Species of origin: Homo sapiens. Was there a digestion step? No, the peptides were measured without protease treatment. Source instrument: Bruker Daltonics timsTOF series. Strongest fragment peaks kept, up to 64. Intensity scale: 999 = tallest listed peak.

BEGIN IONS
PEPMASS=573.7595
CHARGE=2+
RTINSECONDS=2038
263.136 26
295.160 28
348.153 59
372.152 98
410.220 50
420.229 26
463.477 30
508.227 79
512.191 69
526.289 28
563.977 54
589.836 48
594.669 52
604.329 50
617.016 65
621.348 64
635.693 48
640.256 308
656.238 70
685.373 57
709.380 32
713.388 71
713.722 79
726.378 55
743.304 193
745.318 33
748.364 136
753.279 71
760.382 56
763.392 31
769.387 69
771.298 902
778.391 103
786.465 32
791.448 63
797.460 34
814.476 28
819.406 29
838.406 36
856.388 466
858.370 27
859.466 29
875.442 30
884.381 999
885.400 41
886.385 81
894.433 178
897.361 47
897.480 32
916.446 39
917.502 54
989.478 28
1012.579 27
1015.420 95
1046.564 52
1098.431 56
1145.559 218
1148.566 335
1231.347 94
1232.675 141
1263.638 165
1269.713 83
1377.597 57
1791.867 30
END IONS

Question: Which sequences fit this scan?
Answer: DHCRQMIMI - 0.99

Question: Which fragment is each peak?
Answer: [(263.136, "y2"), (894.433, "y7"), (512.191, "b4"), (640.256, "b5"), (771.298, "b6"), (884.381, "b7"), (1015.420, "b8"), (753.279, "b6-H2O"), (743.304, "a6"), (856.388, "a7")]